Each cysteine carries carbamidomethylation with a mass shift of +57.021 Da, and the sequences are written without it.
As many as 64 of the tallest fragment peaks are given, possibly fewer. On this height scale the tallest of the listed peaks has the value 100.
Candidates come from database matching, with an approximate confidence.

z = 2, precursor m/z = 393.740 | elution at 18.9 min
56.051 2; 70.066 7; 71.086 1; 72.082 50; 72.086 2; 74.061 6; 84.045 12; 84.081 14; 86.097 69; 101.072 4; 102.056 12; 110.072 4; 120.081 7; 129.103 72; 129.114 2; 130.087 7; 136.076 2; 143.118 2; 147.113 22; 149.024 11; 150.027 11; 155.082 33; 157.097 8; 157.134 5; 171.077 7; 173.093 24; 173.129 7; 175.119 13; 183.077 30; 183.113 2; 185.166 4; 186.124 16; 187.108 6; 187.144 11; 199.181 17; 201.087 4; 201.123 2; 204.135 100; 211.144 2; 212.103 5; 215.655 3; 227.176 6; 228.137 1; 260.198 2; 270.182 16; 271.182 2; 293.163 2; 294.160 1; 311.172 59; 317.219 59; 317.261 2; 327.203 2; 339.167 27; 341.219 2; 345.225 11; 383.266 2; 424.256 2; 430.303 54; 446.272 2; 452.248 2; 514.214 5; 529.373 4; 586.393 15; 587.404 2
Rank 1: EAGVIIGK
Posterior probability: 99%
Elemental formula: C35H63N9O11
Bonds covered: 6 of 7
Source protein: K Homology domain-containing protein (BJF96_g4430, A0A2J8E6H0)
Taxon: Verticillium dahliae
Order taken from the database: E1-A2
Fragment annotation:
y1: 147.113
y2: 204.135
y3: 317.219
y4: 430.303
y4 2+: 215.655
y5: 529.373
y6: 586.393
b2: 201.087
y1-H2O: 129.103
y1-NH3: 130.087
y2-H2O: 186.124
y2-NH3: 187.108
b2-H2O: 183.077
b4-H2O: 339.167
b5-H2O: 452.248
a1: 102.056
a2: 173.093
internal-GV: 157.097
internal-II-CO: 199.181
internal-II: 227.176
internal-AGV: 228.137
internal-GVI: 270.182
internal-AGVI: 341.219
internal-GVII: 383.266
immonium V: 72.082
immonium E-H2O: 84.045
immonium K-NH3: 84.081
immonium L/I: 86.097

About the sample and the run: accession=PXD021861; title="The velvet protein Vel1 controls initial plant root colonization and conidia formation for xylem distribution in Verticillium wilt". Source species: Verticillium dahliae JR2. Conditions of this sample: strain: JR2; material: vegetative mycelium; medium: potato dextrose medium; time: 72 h growth; extract: GFP-Trap affinity pull-down eluate. Digestion of the proteins employed trypsin. Instrument = Q Exactive HF; fragmentation = HCD.